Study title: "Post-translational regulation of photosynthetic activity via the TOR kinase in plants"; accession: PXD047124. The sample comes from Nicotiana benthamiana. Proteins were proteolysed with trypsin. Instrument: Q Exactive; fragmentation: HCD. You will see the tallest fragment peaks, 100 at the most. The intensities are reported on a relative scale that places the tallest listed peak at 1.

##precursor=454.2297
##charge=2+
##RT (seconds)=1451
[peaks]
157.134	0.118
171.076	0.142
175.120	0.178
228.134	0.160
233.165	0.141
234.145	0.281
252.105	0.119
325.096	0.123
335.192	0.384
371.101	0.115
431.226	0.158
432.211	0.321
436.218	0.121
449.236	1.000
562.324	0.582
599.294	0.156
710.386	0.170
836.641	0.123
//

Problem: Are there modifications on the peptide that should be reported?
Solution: Yes, it is modified: cyclisation to pyroglutamate on the N-terminus.

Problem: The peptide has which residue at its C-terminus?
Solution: K (lysine).

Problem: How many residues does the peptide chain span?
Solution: The peptide has 8 residues.

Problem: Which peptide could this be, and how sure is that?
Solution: (-17.03)-QSFLNTSK
Confidence in the match: confident

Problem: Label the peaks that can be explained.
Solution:
mz,ion
171.076,a2
228.134,int. LN
234.145,y2
335.192,y3
431.226,y4-H2O
432.211,y4-NH3
449.236,y4
562.324,y5

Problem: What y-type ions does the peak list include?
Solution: y2, y3, y4 and y5.